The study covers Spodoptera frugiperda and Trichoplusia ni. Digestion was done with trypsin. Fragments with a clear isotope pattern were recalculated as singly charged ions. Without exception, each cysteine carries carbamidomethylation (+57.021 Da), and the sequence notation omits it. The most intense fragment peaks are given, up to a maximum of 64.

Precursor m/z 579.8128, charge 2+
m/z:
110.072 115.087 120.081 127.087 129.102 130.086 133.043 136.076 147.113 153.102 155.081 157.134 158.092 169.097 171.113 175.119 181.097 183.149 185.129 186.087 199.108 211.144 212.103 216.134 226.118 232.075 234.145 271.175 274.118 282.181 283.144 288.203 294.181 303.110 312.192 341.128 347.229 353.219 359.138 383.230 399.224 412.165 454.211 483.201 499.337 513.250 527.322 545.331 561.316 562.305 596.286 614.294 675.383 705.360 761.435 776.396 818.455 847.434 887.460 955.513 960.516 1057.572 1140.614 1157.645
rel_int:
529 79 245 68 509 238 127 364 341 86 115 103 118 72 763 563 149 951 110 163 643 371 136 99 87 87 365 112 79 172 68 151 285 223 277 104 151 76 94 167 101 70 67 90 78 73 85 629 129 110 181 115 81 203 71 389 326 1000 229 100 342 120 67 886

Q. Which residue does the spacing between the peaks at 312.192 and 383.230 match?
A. A difference of 71.038 is observed; it matches alanine (A), residue mass 71.037.

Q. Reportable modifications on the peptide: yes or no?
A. No, nothing to report.

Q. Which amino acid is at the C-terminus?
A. K (lysine).

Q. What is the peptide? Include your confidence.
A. TPIAACPTISK (confidence 0.99)

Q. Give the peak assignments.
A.
147.11 → y1
234.15 → y2
347.23 → y3
545.33 → y5
705.36 → y6
776.40 → y7
847.43 → y8
960.52 → y9
1057.57 → y10
199.11 → b2
312.19 → b3
383.23 → b4
614.29 → b6
129.10 → y1-H2O
130.09 → y1-NH3
216.13 → y2-H2O
527.32 → y5-H2O
181.10 → b2-H2O
294.18 → b3-H2O
596.29 → b6-H2O
171.11 → a2
157.13 → internal-IA-CO
183.15 → internal-PI-CO
185.13 → internal-IA
211.14 → internal-PI
232.08 → internal-AC
282.18 → internal-PIA
303.11 → internal-AAC
341.13 → internal-CPT-H2O
353.22 → internal-PIAA
359.14 → internal-CPT
399.22 → internal-PTIS
513.25 → internal-PIAAC
133.04 → C(cam) immonium

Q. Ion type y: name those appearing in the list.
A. y1, y2, y3, y5, y6, y7, y8, y9 and y10.

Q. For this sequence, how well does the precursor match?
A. Against the calculated m/z of 579.8130, the error is -0.3 ppm.

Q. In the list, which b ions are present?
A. b2, b3, b4 and b6.

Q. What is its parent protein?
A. Trithorax group protein osa isoform X1 (LOC118277936, A0A9R0DGX0, Spodoptera frugiperda), residues 641 to 651; the same sequence is also encoded elsewhere (other genes: 2).